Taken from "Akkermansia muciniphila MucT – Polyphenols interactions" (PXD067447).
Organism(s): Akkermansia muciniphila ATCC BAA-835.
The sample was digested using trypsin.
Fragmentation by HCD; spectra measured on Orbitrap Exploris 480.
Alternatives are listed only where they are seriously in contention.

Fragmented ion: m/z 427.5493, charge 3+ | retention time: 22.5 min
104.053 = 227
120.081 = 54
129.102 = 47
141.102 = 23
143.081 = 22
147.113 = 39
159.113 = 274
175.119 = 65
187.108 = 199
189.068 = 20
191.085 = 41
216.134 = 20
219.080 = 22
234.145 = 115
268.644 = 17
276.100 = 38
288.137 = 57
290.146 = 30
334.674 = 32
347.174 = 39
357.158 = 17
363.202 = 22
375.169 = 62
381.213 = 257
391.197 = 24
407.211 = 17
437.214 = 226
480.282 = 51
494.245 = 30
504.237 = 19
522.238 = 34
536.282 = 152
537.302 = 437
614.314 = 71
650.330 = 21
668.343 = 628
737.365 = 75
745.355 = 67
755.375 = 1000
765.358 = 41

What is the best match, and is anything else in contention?
KLADEGMVFDR
Probability: 99%

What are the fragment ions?
104.053 Imm-M; 120.081 Imm-F; 175.119 y1; 268.644 y4²⁺; 290.146 y2; 437.214 y3; 536.282 y4; 614.314 b6; 745.355 b7
Likely interfering peptide: VSMGVFSK [z=2] - 147.113 y1; 187.108 b2; 234.145 y2; 375.169 b4; 381.213 y3; 480.282 y4; 537.302 y5; 668.343 y6; 755.375 y7